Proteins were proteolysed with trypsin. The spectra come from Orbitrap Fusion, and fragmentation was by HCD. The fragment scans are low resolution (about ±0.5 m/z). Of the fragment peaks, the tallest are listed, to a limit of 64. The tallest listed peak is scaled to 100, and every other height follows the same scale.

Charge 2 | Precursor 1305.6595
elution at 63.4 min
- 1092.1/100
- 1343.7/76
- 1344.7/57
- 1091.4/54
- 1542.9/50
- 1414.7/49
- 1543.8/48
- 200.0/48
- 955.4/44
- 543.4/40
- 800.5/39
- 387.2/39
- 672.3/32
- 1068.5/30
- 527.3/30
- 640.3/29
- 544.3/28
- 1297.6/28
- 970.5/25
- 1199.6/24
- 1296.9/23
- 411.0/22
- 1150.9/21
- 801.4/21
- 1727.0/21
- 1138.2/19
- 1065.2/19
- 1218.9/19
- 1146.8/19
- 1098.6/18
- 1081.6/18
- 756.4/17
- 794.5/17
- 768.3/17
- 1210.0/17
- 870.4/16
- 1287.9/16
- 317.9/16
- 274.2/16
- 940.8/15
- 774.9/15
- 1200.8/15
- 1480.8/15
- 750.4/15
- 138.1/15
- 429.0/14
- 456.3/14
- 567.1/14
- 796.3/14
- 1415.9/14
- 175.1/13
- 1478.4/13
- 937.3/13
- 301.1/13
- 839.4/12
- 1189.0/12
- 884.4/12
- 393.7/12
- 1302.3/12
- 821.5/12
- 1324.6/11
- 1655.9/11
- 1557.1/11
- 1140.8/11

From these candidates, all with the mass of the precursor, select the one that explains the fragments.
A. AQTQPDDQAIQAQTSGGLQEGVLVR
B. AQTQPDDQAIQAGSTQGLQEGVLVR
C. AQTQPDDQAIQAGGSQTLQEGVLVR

Answer B: AQTQPDDQAIQAGSTQGLQEGVLVR.

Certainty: confident
Fragment annotation: 175.1 y1 | 200.0 b2 | 274.2 y2 | 301.1 b3 | 387.2 y3 | 543.4 y5 | 672.3 y6 | 756.4 b7 | 800.5 y7 | 801.4 y7 isotope | 884.4 b8 | 937.3 b9-H2O | 955.4 b9 | 970.5 y9 | 1068.5 b10 | 1081.6 y10-NH3 | 1091.4 y21^2 | 1098.6 y10 | 1199.6 y11 | 1200.8 y11 isotope | 1296.9 prec-H2O^2 | 1324.6 b13 | 1343.7 y13 | 1344.7 y13 isotope | 1414.7 y14 | 1415.9 y14 isotope | 1542.9 y15 | 1543.8 y15 isotope | 1655.9 y16 | 1727.0 y17